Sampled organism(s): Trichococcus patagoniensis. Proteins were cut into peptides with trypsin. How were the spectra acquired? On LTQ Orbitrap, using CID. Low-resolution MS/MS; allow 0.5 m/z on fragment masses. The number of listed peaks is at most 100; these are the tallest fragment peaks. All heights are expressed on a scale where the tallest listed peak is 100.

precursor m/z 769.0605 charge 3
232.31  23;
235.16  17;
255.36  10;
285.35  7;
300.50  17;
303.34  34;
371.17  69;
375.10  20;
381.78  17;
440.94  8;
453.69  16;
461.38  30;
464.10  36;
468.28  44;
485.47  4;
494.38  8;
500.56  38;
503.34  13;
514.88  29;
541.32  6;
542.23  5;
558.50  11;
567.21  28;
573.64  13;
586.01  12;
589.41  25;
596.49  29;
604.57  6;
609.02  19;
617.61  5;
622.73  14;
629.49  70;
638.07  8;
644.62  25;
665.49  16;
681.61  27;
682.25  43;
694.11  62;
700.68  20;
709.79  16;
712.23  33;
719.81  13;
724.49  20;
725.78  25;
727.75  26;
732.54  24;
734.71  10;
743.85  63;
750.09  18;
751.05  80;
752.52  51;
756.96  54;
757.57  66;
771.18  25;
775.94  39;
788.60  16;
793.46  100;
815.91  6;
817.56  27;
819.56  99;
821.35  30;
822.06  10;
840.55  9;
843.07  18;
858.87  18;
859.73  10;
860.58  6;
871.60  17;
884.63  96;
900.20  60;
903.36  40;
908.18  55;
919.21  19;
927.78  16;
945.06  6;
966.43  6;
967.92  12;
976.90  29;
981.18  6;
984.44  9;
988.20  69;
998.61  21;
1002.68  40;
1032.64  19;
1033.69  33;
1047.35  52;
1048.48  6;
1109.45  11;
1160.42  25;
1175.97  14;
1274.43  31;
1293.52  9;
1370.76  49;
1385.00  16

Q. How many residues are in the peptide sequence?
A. Residue count: 20.

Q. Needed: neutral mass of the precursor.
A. That works out to 2304.160 Da: (m/z − 1.00728) × 3.

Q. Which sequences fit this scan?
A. M(ox)GNDRVTIQNLEVVMVDVEK
Estimated probability: 0.99
Other contenders: none found

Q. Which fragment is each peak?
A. 375.10 y3+; 589.41 y5+; 819.56 y7+; 1047.35 y9+; 1160.42 y10+; 1274.43 y11+; 638.07 y11++; 903.36 b8+; 573.64 b10++; 694.11 b12++; 743.85 b13++; 793.46 b14++; 908.18 b16++; 966.43 b17++; 858.87 b15++ or y15++; 1048.48 y9+ 13C